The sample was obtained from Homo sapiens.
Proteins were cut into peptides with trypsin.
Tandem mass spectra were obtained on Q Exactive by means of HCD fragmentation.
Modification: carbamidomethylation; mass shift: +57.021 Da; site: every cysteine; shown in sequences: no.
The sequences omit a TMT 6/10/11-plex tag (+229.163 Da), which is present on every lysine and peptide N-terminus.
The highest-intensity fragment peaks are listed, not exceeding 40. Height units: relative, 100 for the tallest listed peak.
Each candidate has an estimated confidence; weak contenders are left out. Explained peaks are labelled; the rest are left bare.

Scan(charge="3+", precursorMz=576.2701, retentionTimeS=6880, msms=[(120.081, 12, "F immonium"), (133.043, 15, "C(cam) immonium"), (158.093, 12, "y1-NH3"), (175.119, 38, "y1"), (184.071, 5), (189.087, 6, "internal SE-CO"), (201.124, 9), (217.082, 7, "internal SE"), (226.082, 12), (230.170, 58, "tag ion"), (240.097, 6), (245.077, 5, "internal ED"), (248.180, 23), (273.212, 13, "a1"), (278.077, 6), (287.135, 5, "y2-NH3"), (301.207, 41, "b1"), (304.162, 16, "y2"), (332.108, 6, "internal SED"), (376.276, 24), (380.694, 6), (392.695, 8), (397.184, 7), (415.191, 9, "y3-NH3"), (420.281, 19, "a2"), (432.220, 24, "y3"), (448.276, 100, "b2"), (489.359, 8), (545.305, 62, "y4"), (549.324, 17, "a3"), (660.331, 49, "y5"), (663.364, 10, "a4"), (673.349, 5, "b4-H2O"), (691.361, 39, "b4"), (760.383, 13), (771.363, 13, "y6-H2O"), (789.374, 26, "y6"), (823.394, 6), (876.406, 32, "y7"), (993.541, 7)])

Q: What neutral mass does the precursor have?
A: It comes to 1725.788 Da, via (m/z − 1.00728) × 3.

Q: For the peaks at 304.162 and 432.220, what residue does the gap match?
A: The spacing comes out at 128.058. That corresponds to glutamine (Q), residue mass 128.059.

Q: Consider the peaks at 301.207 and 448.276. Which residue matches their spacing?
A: For a gap of 147.069, the match is phenylalanine (F), with residue mass 147.068.

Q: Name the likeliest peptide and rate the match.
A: AFENCSEDLQER (0.99)

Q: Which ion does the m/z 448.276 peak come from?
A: The signal at m/z 448.276 corresponds to b2, namely the first 2 residues (AF), charge 1+.

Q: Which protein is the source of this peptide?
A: Carbonyl reductase [NADPH] 3 (CBR3, O75828), residues 146 to 157.